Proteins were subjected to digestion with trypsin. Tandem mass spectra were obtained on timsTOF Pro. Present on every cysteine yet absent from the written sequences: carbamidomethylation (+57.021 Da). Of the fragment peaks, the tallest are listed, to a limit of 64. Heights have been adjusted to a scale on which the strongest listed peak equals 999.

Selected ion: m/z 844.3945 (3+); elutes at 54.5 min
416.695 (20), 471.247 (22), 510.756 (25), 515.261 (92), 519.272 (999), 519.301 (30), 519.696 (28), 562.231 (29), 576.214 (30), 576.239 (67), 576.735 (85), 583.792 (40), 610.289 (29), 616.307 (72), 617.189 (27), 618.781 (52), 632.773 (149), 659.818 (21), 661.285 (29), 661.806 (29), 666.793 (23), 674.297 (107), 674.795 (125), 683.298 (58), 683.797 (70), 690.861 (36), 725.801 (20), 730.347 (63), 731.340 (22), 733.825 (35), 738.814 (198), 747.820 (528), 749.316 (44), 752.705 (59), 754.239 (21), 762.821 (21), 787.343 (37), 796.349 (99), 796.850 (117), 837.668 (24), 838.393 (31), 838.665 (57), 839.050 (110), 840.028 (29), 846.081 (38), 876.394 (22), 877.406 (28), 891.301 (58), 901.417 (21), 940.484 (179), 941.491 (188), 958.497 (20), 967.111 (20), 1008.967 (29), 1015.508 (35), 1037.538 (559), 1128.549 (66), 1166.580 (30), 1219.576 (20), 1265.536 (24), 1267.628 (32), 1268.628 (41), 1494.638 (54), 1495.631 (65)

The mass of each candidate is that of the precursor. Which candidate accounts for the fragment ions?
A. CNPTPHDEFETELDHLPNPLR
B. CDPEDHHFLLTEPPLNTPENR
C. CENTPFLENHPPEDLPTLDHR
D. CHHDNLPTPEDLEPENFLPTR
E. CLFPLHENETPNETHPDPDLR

B = CDPEDHHFLLTEPPLNTPENR. b and y ions with a match: 0 for A, 24 for B, 0 for C, 1 for D and 0 for E.

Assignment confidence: 99%
Fragment annotation:
- 510.756: y9-NH3 2+
- 515.261: y4
- 519.272: y9 2+
- 519.696: b8 2+
- 576.239: b9 2+
- 583.792: y10 2+
- 616.307: y5
- 617.189: b5
- 632.773: b10 2+
- 674.297: b11-H2O 2+
- 674.795: b11-H2O 2+ isotope
- 683.298: b11 2+
- 683.797: b11 2+ isotope
- 690.861: y12 2+
- 730.347: y6
- 738.814: b12-H2O 2+
- 747.820: b12 2+
- 752.705: y19 3+
- 754.239: b6
- 787.343: b13-H2O 2+
- 796.349: b13 2+
- 796.850: b13 2+ isotope
- 838.393: parent-H2O 3+
- 891.301: b7
- 901.417: b15 2+
- 940.484: y8
- 941.491: y8 isotope
- 1008.967: b17 2+
- 1015.508: y17 2+
- 1037.538: y9
- 1128.549: y19 2+
- 1166.580: y10
- 1267.628: y11
- 1268.628: y11 isotope
- 1494.638: b12
- 1495.631: b12 isotope